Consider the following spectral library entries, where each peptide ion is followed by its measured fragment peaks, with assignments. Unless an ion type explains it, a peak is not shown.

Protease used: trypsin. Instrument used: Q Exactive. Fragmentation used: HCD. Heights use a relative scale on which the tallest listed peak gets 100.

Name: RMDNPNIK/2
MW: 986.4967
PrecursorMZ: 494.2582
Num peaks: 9
129.102 100 y1-H2O+
130.086 58 y1-NH3+
147.113 61 y1+
260.197 15 y2+
403.176 41 b3+
500.192 12 b4-NH3+
517.219 89 b4+
700.317 14 a6+
728.313 54 b6+
Estimated confidence: near certain, 98%

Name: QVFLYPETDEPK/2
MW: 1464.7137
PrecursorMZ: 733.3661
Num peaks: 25
120.081 99 imm(F)
129.102 49 y1-H2O+
130.086 14 y1-NH3+
136.076 45 imm(Y)
147.113 28 y1+
200.139 100 a2+
210.124 35 b2-H2O+
226.155 15 y2-H2O+
227.103 31 int(PE)
228.134 47 b2+
233.165 15 int(FL-CO)
244.166 65 y2+
261.160 16 int(FL)
328.150 22 int(PET)
355.198 38 y3-H2O+
357.192 33 b3-H2O+
358.175 34 b3-NH3+
375.203 59 b3+
443.177 35 int(PETD)
470.277 16 b4-H2O+
572.220 40 int(PETDE)
589.283 26 y5+
815.379 97 y7+
978.442 30 y8+
1238.594 15 y10+
Estimated confidence: near certain, 99%